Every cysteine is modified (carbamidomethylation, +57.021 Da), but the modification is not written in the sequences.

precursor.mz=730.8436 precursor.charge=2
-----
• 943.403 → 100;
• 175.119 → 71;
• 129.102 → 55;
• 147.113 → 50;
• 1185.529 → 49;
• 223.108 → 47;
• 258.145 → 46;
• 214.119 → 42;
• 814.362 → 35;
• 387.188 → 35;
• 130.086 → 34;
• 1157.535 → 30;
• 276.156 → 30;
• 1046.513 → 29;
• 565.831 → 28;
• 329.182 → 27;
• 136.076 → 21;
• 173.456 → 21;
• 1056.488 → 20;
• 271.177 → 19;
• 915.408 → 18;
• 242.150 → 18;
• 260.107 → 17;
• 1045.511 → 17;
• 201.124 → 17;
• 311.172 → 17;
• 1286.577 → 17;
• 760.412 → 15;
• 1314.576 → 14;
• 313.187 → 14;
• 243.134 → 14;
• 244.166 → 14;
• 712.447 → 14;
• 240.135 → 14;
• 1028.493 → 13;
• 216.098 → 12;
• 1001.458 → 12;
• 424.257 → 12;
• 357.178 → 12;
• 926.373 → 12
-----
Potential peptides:
1. NNRNWEEIEEK (secure)
Matched intensity: 52% | Backbone bonds with an ion: 5 of 10 | Source protein: Uncharacterized protein (HMPREF0397_0777, D5RC42) | Organism: Fusobacterium nucleatum | Order not shown by the fragments: N1-E6
Ion assignments: 147.113: y1; 276.156: y2; 814.362: b6; 943.403: b7; 1056.488: b8; 1185.529: b9; 1314.576: b10; 129.102: y1-H2O; 130.086: y1-NH3; 258.145: y2-H2O; 387.188: y3-H2O; 926.373: b7-NH3; 915.408: a7; 1028.493: a8; 1157.535: a9; 1286.577: a10

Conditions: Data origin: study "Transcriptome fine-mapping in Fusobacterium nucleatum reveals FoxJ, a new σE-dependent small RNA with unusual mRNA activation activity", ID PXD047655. The sample material stems from Fusobacterium nucleatum subsp. nucleatum ATCC 23726. Proteolysis was carried out with trypsin. Run on Orbitrap Fusion, fragmented with HCD.